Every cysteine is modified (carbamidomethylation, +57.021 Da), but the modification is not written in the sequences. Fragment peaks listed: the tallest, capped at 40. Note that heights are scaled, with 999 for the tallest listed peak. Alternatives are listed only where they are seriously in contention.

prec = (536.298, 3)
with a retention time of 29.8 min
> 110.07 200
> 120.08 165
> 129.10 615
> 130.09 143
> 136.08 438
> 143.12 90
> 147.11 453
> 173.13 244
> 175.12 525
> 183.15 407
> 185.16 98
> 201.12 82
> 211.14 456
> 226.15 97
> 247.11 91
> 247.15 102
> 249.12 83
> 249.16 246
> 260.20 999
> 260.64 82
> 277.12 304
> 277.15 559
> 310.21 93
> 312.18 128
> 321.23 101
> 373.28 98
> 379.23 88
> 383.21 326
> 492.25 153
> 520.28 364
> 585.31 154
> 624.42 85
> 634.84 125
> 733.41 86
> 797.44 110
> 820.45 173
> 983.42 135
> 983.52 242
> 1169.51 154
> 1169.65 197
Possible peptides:
1) KPLVSVYSNVHAHR (0.90)
PTMs: none | Monoisotopic mass: 1605.8740 Da | Matched intensity: 26% | Backbone bonds with an ion: 5 of 13 | Protein's organism: Homo sapiens
Annotated peaks: 110.07 -> immonium H, 136.08 -> immonium Y, 175.12 -> y1, 211.14 -> b4-NH3 2+, 226.15 -> b2, 260.64 -> y4 2+, 310.21 -> internal-PLV, 312.18 -> y2, 321.23 -> b3-H2O, 383.21 -> y3

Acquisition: The sample was sourced from Homo sapiens. Experimental condition: clinical group: histologically normal; time: adult; material: adrenal gland; extract: SDS-PAGE gel protein fractionation; method: gel fractionation, LTQ Orbitrap Elite; fraction: 16. Proteins were digested with trypsin. The data were collected using HCD fragmentation.